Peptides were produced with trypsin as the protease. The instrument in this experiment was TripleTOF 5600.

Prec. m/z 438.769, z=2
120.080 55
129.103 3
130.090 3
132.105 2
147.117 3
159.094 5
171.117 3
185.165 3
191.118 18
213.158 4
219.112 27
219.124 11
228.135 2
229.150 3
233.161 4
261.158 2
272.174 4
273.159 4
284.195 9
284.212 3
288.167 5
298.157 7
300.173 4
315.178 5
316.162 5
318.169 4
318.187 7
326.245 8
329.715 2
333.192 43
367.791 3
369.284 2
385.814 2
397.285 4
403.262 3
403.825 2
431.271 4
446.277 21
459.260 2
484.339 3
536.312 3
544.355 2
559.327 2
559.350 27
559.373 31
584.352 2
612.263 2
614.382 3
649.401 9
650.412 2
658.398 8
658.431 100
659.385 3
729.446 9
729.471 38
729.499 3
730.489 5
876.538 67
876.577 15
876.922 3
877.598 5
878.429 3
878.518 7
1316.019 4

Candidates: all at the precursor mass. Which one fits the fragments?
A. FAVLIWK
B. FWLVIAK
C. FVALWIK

A; FAVLIWK. Number of matched b and y ions: 10 for A, 2 for B and 5 for C.

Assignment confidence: 98%
Explained peaks: 120.080 [imm(F)]; 129.103 [y1-H2O+]; 159.094 [imm(W)]; 185.165 [VL-CO internal]; 191.118 [a2+]; 213.158 [VL internal]; 219.112 [b2+]; 284.195 [AVL internal]; 300.173 [b3-H2O+]; 316.162 [y2-NH3+]; 318.187 [b3+]; 326.245 [VLI internal]; 329.715 [y5++]; 333.192 [y2+]; 397.285 [AVLI internal]; 431.271 [b4+]; 446.277 [y3+]; 544.355 [b5+]; 559.350 [y4+]; 658.431 [y5+]; 729.471 [y6+]; 876.538 [precursor+]